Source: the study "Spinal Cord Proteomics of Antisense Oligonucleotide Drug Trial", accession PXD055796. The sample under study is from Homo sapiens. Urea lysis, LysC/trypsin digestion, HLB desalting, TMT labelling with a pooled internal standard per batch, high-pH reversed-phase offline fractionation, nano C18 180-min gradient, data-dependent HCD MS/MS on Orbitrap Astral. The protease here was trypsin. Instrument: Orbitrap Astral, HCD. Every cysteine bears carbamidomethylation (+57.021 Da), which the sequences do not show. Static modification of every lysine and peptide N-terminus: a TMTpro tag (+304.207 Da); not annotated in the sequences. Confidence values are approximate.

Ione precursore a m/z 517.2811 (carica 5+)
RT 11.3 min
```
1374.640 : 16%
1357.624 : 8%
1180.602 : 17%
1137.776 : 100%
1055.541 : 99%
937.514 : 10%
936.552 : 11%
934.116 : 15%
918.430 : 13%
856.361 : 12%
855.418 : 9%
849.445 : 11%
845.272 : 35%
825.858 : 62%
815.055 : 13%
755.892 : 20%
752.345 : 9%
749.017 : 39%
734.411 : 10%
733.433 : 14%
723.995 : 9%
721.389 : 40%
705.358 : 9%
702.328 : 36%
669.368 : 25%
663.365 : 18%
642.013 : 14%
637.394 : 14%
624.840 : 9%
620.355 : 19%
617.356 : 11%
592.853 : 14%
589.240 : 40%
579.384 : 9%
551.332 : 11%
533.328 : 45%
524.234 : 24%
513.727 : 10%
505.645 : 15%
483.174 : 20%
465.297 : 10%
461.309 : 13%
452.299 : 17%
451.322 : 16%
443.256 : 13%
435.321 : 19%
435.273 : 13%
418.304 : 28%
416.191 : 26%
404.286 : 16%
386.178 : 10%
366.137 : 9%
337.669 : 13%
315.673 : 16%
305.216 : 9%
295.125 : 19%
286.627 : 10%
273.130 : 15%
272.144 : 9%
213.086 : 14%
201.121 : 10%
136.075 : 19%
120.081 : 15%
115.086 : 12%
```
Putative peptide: IDLPEYQGEPDEISIQK
Reliability: fairly high
Mods: only the fixed ones
Chemical formula: C103[13C]14H186N22[15N]4O38
Intensity explained: 11%
Bond coverage: 5 of 16
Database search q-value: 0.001
Taxon: Homo sapiens
Neutral mass: 2581.369 Da
Marked peaks: imm(Y) = 136.08; whole tag = 305.22; b1+ = 418.30; y1+ = 451.32; b2+ = 533.33; y2+ = 579.38; y8++ = 617.36